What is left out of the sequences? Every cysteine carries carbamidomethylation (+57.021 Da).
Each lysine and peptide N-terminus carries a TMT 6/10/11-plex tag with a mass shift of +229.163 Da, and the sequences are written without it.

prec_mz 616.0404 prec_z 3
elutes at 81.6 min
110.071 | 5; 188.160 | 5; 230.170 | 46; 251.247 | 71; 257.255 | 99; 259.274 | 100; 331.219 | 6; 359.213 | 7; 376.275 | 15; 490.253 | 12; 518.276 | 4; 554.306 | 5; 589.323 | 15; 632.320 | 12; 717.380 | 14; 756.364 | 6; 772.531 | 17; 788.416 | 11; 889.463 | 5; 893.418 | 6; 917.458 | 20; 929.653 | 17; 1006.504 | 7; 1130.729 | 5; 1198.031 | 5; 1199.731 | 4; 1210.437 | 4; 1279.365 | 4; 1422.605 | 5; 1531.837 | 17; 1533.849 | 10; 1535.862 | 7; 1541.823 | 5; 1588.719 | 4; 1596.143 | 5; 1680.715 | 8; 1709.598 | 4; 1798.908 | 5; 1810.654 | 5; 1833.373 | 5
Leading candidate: EMVQAEPVKK (confidence 99%)
PTMs: only the fixed ones; Elemental formula: C74[13C]12H147N16[15N]3O22S; Precursor error: -0.5 ppm; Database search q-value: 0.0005; Order not fixed by the main ion series: P7-K9
Peak assignments: intact tag (230.170), b6 (917.458), y4 (929.653), b3 (589.323), y1 (376.275), b4 (717.380), b2 (490.253), b5 (788.416), b1 (359.213), a1 (331.219), a6 (889.463)

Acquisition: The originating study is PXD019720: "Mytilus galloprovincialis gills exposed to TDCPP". This one is from Mytilus galloprovincialis. Digestion protease: trypsin. Acquisition was done on LTQ Orbitrap Elite.